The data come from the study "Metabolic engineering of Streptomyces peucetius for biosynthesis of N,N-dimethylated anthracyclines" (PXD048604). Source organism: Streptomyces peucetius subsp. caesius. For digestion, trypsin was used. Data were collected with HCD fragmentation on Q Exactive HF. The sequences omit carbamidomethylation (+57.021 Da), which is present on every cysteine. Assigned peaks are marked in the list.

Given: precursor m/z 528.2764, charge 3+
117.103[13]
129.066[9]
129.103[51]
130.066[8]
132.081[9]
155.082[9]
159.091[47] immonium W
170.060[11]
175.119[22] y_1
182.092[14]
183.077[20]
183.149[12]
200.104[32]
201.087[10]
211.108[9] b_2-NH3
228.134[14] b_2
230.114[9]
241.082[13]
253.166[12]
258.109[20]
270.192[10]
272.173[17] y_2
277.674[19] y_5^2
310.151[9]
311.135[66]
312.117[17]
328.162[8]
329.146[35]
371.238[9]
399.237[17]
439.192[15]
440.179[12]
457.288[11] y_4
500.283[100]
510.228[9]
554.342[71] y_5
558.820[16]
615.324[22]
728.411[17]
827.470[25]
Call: VQTQQNSGWPGKPR
ID confidence: 90%
Alternatives: -
Chemical formula: C68H107N23O21 | Precursor mass error: +3.9 ppm | Share of listed intensity explained: 25% | Backbone bonds with an ion: 5 of 13 | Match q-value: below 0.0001 | Measured neutral mass: 1581.807 Da | Order not shown by the fragments: V1-Q2, T3-W9, G11-K12